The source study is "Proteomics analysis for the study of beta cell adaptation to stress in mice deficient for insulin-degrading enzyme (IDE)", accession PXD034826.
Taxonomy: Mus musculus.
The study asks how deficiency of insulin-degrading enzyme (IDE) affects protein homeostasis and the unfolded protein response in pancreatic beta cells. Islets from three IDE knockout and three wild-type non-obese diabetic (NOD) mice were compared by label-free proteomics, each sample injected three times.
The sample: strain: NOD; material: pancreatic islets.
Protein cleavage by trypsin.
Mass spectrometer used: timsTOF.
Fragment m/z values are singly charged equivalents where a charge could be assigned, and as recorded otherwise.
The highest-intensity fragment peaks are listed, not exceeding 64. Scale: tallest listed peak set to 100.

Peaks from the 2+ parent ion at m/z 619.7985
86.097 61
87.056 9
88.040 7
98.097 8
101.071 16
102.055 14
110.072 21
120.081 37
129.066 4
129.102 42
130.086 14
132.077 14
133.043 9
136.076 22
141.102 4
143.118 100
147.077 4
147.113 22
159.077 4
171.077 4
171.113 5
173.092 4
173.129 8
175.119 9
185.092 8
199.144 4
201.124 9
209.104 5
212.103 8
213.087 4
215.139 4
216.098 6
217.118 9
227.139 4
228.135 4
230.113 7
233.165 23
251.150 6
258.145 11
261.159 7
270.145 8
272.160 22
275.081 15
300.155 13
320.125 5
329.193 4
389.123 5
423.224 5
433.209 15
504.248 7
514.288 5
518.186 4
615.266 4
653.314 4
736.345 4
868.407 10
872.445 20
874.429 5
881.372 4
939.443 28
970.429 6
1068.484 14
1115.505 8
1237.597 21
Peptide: [Carbamidomethyl]-IEASQTEFEK (0.85)
PTMs: carbamidomethylation on the N-terminus; Calculated mass: 1237.5826 Da; Precursor error: -0.2 ppm; Bond coverage: 6 of 9; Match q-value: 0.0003; Neutral mass: 1237.582 Da; Residues whose order the peaks leave open: S4-Q5, T6-E7, F8-E9
Annotation: 86.097: imm. L/I | 101.071: imm. Q | 102.055: imm. E | 120.081: imm. F | 129.102: y(1)-H2O | 130.086: y(1)-NH3 | 143.118: a(1) | 147.113: y(1) | 159.077: AS internal | 171.113: b(1) | 212.103: QT-H2O internal | 216.098: SQ internal | 230.113: QT internal | 258.145: y(2)-H2O | 272.160: a(2) | 300.155: b(2) | 423.224: y(3) | 653.314: y(5) | 868.407: y(7) | 939.443: y(8) | 1068.484: y(9)